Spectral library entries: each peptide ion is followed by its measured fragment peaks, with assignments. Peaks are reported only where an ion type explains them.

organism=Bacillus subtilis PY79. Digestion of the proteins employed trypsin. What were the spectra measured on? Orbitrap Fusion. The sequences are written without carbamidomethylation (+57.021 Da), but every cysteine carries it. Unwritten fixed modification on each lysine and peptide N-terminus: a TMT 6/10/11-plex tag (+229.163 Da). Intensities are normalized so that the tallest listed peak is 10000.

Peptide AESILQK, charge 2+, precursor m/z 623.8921
1246.780	10000 (p+)
946.578	740 (y6+)
871.510	1134 (b6+)
843.516	280 (a6+)
817.536	897 (y5+)
743.452	1804 (b5+)
730.504	384 (y4+)
715.457	247 (a5+)
630.367	2352 (b4+)
617.420	1643 (y3+)
612.356	481 (b4-H2O+)
602.372	2500 (a4+)
517.283	2576 (b3+)
504.335	1225 (y2+)
499.273	314 (b3-H2O+)
489.288	511 (a3+)
487.309	492 (y2-NH3+)
430.251	1429 (b2+)
402.256	604 (a2+)
376.277	2706 (y1+)
301.208	845 (b1+)
273.213	762 (a1+)
230.171	5474 (whole tag)
Est. probability: 99%

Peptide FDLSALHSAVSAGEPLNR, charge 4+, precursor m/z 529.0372
1357.738	863 (b11+)
1339.725	2590 (b11-H2O+)
1270.703	1180 (b10+)
1242.708	607 (a10+)
1171.634	2732 (b9+)
1153.623	4912 (b9-H2O+)
1082.586	4080 (b8-H2O+)
1013.564	3625 (b7+)
876.506	6372 (b6+)
763.422	3035 (b5+)
692.385	630 (b4+)
685.365	853 (y6+)
499.300	10000 (y4+)
492.267	1171 (b2+)
482.274	637 (y4-NH3+)
402.247	2234 (y3+)
289.162	945 (y2+)
272.136	650 (y2-NH3+)
230.171	2186 (whole tag)
187.072	611 (GE internal)
175.119	1211 (y1+)
120.081	759 (imm. F)
110.071	2700 (imm. H)
102.055	865 (imm. E)
Est. probability: 99%

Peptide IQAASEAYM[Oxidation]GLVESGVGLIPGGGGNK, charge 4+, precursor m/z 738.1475
1267.622	2573 (b10+)
1210.600	1621 (b9+)
1063.566	3625 (b8+)
900.501	3608 (b7+)
829.463	1698 (b6+)
815.459	10000 (y7+)
718.406	2006 (y6+)
700.419	720 (b5+)
683.398	505 (b5-NH3+)
682.410	500 (b5-H2O+)
661.383	654 (y5+)
613.390	2201 (b4+)
604.365	594 (y4+)
547.343	1438 (y3+)
490.320	553 (y2+)
471.314	941 (b2+)
376.276	3755 (y1+)
343.255	612 (b1+)
230.170	3699 (whole tag)
136.076	2598 (imm. Y)
Est. probability: 99%

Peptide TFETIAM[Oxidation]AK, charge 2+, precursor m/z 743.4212
1091.633	1206 (y8-CH4SO+)
1046.574	604 (b8-CH4SO+)
975.538	1873 (b7-CH4SO+)
944.563	801 (y7-CH4SO+)
892.499	3839 (b6+)
864.506	328 (a6+)
821.463	2841 (b5+)
815.519	1970 (y6-CH4SO+)
803.452	748 (b5-H2O+)
793.467	4117 (a5+)
714.473	1113 (y5-CH4SO+)
711.425	10000 (p-CH4SO++)
708.378	4896 (b4+)
690.365	661 (b4-H2O+)
680.385	1159 (a4+)
665.388	339 (y4+)
607.331	3985 (b3+)
601.389	3732 (y4-CH4SO+)
579.336	1195 (a3+)
530.352	2514 (y3-CH4SO+)
478.287	1379 (b2+)
450.293	1403 (a2+)
447.314	2255 (y2+)
376.277	3054 (y1+)
331.219	2417 (b1+)
303.224	1281 (a1+)
230.171	7596 (whole tag)
Est. probability: 99%